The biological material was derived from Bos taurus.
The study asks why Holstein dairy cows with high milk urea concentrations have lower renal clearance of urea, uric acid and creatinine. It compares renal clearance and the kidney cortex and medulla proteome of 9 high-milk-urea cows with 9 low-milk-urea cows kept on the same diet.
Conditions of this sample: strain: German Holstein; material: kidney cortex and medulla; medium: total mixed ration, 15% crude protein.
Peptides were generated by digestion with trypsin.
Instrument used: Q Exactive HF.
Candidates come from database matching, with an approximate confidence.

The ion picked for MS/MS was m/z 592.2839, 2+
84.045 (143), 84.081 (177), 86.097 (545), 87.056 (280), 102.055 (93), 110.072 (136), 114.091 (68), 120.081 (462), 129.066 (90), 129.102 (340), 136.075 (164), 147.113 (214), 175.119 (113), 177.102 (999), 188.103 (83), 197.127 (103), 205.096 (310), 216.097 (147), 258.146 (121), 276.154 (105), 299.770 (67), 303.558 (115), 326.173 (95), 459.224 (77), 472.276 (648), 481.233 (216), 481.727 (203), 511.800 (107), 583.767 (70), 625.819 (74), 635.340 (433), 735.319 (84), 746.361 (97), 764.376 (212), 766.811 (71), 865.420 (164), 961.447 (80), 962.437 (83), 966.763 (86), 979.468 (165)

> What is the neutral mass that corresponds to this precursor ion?
Computed: 1182.553 Da. Method: (m/z − 1.00728) × 2.

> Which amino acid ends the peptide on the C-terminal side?
Lysine, K.

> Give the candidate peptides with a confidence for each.
GFNTEYPVEK (confident, 99%)

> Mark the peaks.
- 177.102: a2
- 472.276: y4
- 120.081: F immonium
- 635.340: y5
- 129.102: y1-H2O
- 205.096: b2
- 87.056: N immonium
- 481.233: y8-H2O++
- 147.113: y1
- 764.376: y6
- 481.727: y8-NH3++
- 84.081: K-NH3 immonium
- 979.468: y8
- 136.075: Y immonium
- 865.420: y7
- 216.097: NT internal
- 84.045: E-H2O immonium
- 258.146: y2-H2O
- 276.154: y2
- 197.127: PV internal
- 746.361: y6-H2O
- 102.055: E immonium
- 962.437: y8-NH3
- 188.103: NT-CO internal
- 961.447: y8-H2O
- 583.767: precursor-NH3++

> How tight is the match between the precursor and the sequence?
-2.1 ppm, based on a calculated m/z of 592.2851.

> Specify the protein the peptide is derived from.
Medium-chain specific acyl-CoA dehydrogenase, mitochondrial (ACADM, Q3SZB4), residues 380 to 389.

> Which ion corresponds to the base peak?
The peak at m/z 177.102 comes from a2, that is, the first 2 residues (GF), charge 1+, minus CO.